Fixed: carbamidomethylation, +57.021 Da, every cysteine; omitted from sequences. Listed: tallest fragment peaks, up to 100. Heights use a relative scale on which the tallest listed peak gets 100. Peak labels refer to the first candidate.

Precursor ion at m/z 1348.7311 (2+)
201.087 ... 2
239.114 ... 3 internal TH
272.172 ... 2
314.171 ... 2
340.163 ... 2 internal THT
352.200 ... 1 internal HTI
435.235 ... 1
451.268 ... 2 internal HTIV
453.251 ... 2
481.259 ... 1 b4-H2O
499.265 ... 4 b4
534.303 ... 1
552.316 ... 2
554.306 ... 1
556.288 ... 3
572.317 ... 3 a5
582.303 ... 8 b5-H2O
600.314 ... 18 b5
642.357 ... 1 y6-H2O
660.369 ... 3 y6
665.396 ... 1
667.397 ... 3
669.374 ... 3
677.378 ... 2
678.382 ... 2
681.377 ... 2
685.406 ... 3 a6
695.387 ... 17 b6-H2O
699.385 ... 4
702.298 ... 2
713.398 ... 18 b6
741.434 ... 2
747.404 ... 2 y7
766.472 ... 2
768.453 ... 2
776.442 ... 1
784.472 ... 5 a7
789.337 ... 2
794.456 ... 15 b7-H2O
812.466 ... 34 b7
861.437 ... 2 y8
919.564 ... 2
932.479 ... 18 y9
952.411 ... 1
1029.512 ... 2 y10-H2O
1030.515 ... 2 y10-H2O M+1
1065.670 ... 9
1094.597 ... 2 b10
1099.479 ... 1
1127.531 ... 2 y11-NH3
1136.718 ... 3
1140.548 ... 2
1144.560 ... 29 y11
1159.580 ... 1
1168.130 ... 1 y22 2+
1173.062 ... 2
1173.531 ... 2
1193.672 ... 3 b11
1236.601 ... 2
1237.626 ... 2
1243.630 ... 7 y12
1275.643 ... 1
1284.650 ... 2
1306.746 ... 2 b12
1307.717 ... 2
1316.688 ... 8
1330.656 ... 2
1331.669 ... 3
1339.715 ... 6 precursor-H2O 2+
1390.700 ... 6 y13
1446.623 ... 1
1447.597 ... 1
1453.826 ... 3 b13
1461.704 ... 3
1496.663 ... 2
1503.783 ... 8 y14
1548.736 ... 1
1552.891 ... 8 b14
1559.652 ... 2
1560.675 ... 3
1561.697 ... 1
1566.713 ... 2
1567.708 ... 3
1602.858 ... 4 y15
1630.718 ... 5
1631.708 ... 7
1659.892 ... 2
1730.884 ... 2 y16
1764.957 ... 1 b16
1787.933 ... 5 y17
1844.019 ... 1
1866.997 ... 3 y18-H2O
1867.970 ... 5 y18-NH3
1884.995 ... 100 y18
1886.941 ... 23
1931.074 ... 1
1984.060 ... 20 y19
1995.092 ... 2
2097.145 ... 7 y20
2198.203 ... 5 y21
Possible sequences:
1. LFTHTIVPGQVLFVPDANSPSSTLR, 0.99
Molecular formula: C123H194N32O36; Calculated mass: 2695.4334 Da; Error: +5.3 ppm; Backbone bonds with an ion: 16 of 24; From protein: Nuclear receptor coactivator 7 (NCOA7, Q8NI08); Location: 144-168; Order not fixed by the main ion series: L1-T3, P15-D16, P20-R25

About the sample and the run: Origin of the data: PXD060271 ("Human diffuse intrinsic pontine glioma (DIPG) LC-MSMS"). Sample from Homo sapiens. Protein digestion was performed with trypsin. Fragmentation was carried out by HCD, with Q Exactive HF as the instrument.